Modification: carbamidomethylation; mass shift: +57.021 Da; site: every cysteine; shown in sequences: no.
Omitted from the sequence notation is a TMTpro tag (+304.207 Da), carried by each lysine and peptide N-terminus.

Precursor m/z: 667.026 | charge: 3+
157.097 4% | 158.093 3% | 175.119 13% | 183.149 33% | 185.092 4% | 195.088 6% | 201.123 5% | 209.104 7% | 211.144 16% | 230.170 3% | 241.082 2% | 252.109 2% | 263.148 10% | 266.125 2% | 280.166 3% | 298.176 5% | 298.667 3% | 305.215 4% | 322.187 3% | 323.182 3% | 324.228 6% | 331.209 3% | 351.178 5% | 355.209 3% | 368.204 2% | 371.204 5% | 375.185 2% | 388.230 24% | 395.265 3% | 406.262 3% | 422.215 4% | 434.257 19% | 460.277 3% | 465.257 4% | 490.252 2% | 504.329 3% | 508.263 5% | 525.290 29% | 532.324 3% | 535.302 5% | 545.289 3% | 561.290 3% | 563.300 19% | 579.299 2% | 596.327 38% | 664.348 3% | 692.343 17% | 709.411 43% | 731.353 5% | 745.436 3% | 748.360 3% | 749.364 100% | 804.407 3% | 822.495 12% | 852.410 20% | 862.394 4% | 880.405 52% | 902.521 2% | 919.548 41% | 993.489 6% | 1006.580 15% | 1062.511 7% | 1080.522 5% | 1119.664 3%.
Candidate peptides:
  EEEGMLSPILAHGGVR - very strong
PTMs: only the fixed ones
Explained intensity: 95%
Bonds covered: 14 of 15
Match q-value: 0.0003
From protein: AP-1 complex subunit mu-1 (Ap1m1, Q32Q06)
Protein positions: 41-56
Observed mass: 1998.056 Da
Assigned peaks:
- int(GV), 157.097
- y_1-NH3+, 158.093
- y_1+, 175.119
- int(PI-CO), 183.149
- int(SP), 185.092
- int(HG), 195.088
- int(LS), 201.123
- int(AH), 209.104
- int(PI), 211.144
- int(HGG), 252.109
- y_5++, 263.148
- int(AHG), 266.125
- int(LSP-H2O), 280.166
- int(LSP), 298.176
- y_6++, 298.667
- cleaved tag, 305.215
- int(LAH), 322.187
- int(PIL), 324.228
- y_3+, 331.209
- int(HGGV), 351.178
- y_7++, 355.209
- y_4-NH3+, 371.204
- y_4+, 388.230
- int(PILA), 395.265
- a_1+, 406.262
- b_1+, 434.257
- y_9++, 460.277
- y_5-NH3+, 508.263
- y_5+, 525.290
- int(PILAH), 532.324
- a_2+, 535.302
- b_2-H2O+, 545.289
- b_2+, 563.300
- y_6-NH3+, 579.299
- y_6+, 596.327
- a_3+, 664.348
- b_3+, 692.343
- y_7+, 709.411
- b_4-H2O+, 731.353
- b_4+, 749.364
- y_8+, 822.495
- a_5+, 852.410
- b_5-H2O+, 862.394
- b_5+, 880.405
- y_9-NH3+, 902.521
- y_9+, 919.548
- b_6+, 993.489
- y_10+, 1006.580
- b_7-H2O+, 1062.511
- b_7+, 1080.522
- y_11+, 1119.664

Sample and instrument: This one is from Rattus norvegicus. The sample: material: whole brain. Digestion protease: trypsin. MS instrument: Orbitrap Fusion | fragmentation: HCD.